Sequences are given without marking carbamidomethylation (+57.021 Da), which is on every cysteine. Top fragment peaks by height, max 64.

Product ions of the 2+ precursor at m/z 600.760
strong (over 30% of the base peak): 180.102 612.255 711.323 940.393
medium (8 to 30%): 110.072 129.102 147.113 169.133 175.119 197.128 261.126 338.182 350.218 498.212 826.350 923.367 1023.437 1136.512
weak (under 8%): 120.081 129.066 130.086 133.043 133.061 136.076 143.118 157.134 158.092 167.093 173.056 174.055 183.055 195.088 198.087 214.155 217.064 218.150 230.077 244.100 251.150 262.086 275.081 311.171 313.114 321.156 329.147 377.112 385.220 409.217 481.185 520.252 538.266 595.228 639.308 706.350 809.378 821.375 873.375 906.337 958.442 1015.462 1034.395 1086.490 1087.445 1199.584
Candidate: LM[+15.9949]NDVNCYR 99%
Monoisotopic mass: 1199.5063 Da | Cleavages seen: 7 of 8 | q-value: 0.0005 | Residues whose order the peaks leave open: L1-M2
Peak annotations:
y1 175.119
y2 338.182
y3 498.212
y4 612.255
y5 711.323
y6 826.350
y7 940.393
b2 261.126
y1-NH3 158.092
y2-NH3 321.156
y3-NH3 481.185
y4-NH3 595.228
y7-NH3 923.367
y8-CH4SO 1023.437
b2-CH4SO 197.128
b3-CH4SO 311.171
b6-CH4SO 639.308
int(ND) 230.077
int(M[+15.9949]N) 262.086
int(NC) 275.081
int(NDV) 329.147
int(M[+15.9949]ND) 377.112
Imm-C(cam) 133.043
Imm-Y 136.076

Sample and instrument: The study's record names Spodoptera frugiperda and Trichoplusia ni. Conditions of this sample: strain: Sf21; material: cells; extract: tryptic peptides, high pH reversed-phase prefractionated; method: MaxQuant Andromeda peak list, HCD FTMS. The peptides come from proteins digested with trypsin. Charge deconvolution was applied to those fragments whose charge was readable.